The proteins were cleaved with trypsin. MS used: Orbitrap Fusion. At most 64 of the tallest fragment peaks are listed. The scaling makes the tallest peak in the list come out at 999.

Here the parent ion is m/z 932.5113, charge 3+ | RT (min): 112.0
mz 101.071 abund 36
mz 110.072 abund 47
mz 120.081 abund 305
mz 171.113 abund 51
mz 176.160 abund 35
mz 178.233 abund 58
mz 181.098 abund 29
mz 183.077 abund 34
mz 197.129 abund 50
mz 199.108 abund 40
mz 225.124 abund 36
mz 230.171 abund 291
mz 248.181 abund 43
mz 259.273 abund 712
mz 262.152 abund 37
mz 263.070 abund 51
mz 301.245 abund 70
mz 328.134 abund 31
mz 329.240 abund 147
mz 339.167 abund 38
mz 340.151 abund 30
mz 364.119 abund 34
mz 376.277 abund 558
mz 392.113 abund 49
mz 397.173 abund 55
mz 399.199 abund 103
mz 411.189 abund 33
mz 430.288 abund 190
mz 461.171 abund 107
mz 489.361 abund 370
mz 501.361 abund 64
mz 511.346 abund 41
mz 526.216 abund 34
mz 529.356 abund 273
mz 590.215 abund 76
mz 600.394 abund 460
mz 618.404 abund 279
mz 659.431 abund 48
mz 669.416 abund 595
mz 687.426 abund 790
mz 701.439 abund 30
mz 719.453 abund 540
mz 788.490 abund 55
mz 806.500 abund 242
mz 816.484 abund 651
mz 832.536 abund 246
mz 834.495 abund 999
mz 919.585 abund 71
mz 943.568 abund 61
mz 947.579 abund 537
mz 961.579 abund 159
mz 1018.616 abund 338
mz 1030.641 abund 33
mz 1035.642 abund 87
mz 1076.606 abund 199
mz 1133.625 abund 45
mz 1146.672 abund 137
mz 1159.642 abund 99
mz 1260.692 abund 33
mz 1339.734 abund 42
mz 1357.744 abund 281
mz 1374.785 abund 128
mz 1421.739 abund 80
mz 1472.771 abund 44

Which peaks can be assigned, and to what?
376.277 -> y1; 489.361 -> y2; 618.404 -> y3; 719.453 -> y4; 832.536 -> y5; 961.579 -> y6; 1076.606 -> y7; 1421.739 -> y10; 329.240 -> b1; 430.288 -> b2; 529.356 -> b3; 600.394 -> b4; 687.426 -> b5; 834.495 -> b6; 947.579 -> b7; 1018.616 -> b8; 1146.672 -> b9; 1374.785 -> b11; 701.439 -> y4-H2O; 943.568 -> y6-H2O; 1159.642 -> y8-CH4SO; 1260.692 -> y9-CH4SO; 1357.744 -> y10-CH4SO; 1472.771 -> y11-CH4SO; 511.346 -> b3-H2O; 669.416 -> b5-H2O; 816.484 -> b6-H2O; 301.245 -> a1; 501.361 -> a3; 659.431 -> a5; 806.500 -> a6; 919.585 -> a7; 171.113 -> internal VA; 181.098 -> internal PT-H2O; 199.108 -> internal PT; 263.070 -> internal M[+15.9949]D; 364.119 -> internal TM[+15.9949]D; 392.113 -> internal M[+15.9949]DE; 461.171 -> internal DPTM[+15.9949]; 590.215 -> internal PTM[+15.9949]DE; 101.071 -> Imm-Q; 120.081 -> Imm-F; 230.171 -> tag ion

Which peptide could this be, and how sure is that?
[+229.1629]-VTVASFIAQLDPTM[+15.9949]DELTEIK[+229.1629]
Confidence: secure, 99%